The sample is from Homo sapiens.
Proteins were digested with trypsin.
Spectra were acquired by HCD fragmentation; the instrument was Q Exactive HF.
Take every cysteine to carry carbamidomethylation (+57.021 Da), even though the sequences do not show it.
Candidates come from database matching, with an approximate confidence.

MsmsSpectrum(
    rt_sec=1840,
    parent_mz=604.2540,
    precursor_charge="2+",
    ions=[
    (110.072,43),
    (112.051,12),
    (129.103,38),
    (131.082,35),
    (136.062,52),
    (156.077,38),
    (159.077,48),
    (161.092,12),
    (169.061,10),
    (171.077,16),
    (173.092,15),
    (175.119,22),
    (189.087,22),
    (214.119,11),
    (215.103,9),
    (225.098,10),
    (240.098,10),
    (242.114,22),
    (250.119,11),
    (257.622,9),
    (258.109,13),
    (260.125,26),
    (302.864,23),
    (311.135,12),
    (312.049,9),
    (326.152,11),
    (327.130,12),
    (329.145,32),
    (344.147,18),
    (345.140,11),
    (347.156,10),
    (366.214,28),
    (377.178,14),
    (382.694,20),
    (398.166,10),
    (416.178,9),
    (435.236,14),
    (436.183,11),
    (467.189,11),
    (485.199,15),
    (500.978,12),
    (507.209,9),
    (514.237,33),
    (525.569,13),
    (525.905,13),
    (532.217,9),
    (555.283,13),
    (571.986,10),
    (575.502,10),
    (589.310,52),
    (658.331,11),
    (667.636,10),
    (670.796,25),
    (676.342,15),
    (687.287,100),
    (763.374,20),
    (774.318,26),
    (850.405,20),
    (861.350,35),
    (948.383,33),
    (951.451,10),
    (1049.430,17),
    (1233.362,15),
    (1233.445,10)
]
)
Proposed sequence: SATSSSPGS[Phospho]PLH (confidence 0.50) / SATSSSPGS[Phospho]PIH (confidence 0.50)
The I/L forms fit the peaks equally well.
Precursor neutral mass: 1206.493 Da
Peak annotations, assuming the first:
687.287 y6
589.310 y6-H3PO4
159.077 b2
110.072 imm(H)
156.077 y1
131.082 a2
861.350 y8
948.383 y9
329.145 b4-H2O
366.214 y3
260.125 b3
774.318 y7
189.087 internal TS
242.114 b3-H2O
763.374 y8-H3PO4
850.405 y9-H3PO4
344.147 y6^2
1049.430 y10
171.077 internal TS-H2O
676.342 y7-H3PO4
173.092 internal AT
435.236 y4-H3PO4
161.092 internal TS-CO
347.156 b4
951.451 y10-H3PO4
532.217 internal PGS[Phospho]PL
416.178 b5-H2O